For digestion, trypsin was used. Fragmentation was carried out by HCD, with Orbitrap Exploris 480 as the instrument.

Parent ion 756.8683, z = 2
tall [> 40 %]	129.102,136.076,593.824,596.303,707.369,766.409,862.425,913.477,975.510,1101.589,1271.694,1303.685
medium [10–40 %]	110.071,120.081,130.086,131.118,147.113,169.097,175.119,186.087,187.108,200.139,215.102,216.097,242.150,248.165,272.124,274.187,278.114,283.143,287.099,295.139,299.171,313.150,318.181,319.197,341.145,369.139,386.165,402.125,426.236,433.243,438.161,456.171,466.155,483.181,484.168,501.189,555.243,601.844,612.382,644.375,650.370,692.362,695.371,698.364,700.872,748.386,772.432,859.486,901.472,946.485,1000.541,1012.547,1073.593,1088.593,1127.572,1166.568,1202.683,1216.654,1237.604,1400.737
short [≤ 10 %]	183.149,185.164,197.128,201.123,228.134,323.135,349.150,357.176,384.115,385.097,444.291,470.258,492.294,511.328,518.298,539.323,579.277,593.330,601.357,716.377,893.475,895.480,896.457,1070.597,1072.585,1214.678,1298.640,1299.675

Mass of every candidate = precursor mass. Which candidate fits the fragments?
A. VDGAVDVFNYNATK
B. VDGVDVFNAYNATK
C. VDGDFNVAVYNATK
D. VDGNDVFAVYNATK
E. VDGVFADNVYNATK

D, sequence VDGNDVFAVYNATK.

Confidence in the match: 99%
Fragment ions: y1 = 147.113, y3 = 319.197, y4 = 433.243, y5 = 596.303, y6 = 695.371, y7 = 766.409, y8 = 913.477, y9 = 1012.547, y10 = 1127.572, y12 = 1298.640, b2 = 215.102, b3 = 272.124, b4 = 386.165, b5 = 501.189, y1-18 = 129.102, y1-17 = 130.086, y5-17 = 579.277, y8-17 = 896.457, b4-17 = 369.139, b5-18 = 483.181, b5-17 = 484.168, a2 = 187.108, internal-DGN = 287.099, internal-VFA = 318.181, internal-YNA = 349.150, internal-DGND = 402.125, imm F = 120.081, imm Y = 136.076
Probably co-isolated: IQGLTVEQAEAVVR, charge 2, m/z 756.92; its peaks: y1 = 175.119, b2 = 242.150, y2 = 274.187, b3 = 299.171, y4 = 444.291, y6 = 644.375, y7 = 772.432, y8 = 901.472, y9 = 1000.541, y10 = 1101.589, y11 = 1214.678, y12 = 1271.694